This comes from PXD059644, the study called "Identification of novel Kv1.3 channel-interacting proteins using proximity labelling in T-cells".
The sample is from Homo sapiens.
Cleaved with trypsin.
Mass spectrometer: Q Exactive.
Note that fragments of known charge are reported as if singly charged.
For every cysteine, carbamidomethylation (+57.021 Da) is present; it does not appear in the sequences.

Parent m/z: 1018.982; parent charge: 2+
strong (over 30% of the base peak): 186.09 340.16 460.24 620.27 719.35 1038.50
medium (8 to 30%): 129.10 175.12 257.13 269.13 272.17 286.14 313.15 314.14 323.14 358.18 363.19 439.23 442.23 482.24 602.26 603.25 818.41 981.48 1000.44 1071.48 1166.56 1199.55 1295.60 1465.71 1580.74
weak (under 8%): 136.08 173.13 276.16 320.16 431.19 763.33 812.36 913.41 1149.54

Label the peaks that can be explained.
  129.10 y1-18
  136.08 imm(Y)
  186.09 b2
  257.13 b3
  276.16 y2
  314.14 internal PSE
  320.16 internal GYV
  340.16 b4-18
  358.18 b4
  363.19 y3
  439.23 b5-18
  442.23 y4-18
  460.24 y4
  602.26 y5-18
  603.25 y5-17
  620.27 y5
  719.35 y6
  818.41 y7
  981.48 y8
  1038.50 y9
  1149.54 y10-17
  1166.56 y10
  1295.60 y11
  1465.71 y13
  1580.74 y14

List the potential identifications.
  ANATVDGLEQGYVVCPSEK	high, 99%

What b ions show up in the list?
b2, b3 and b4.

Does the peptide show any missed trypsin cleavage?
There are none.

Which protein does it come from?
ATP-dependent RNA helicase DDX18 (DDX18, Q9NVP1), residues 393 to 411.

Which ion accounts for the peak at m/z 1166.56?
Ion y10 is the peak at m/z 1166.56: the last 10 residues (QGYVVCPSEK), charge 1+.